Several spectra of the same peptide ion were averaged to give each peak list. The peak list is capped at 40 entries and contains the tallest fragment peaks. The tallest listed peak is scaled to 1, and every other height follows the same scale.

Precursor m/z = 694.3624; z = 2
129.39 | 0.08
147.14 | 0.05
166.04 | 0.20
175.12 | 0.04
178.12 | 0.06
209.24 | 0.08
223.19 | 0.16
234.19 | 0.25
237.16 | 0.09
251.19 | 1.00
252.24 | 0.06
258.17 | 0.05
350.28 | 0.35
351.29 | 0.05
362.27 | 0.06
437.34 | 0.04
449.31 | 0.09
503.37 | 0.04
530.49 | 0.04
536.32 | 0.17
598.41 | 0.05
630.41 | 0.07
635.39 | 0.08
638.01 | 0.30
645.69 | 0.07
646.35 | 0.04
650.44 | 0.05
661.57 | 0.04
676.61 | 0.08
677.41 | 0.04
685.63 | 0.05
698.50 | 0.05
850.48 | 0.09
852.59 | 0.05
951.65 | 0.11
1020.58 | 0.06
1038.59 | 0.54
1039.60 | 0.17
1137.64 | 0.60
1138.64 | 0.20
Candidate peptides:
1. LHVSTSQVSSSQK (confidence 99%)
Bond coverage: 10 of 12
Fragment assignments: 147.14: y1 | 223.19: a2 | 234.19: b2-17 | 251.19: b2 | 258.17: y2-17 | 350.28: b3 | 351.29: b3 isotope | 362.27: y3 | 437.34: b4 | 449.31: y4 | 536.32: y5 | 635.39: y6 | 638.01: y12(2+) | 685.63: precursor-18(2+) | 850.48: y8 | 852.59: b8 | 951.65: y9 | 1020.58: y10-18 | 1038.59: y10 | 1039.60: y10 isotope | 1137.64: y11 | 1138.64: y11 isotope

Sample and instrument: Material from Zea mays was analysed. Dissociation method: HCD. Low-resolution MS/MS; allow 0.5 m/z on fragment masses.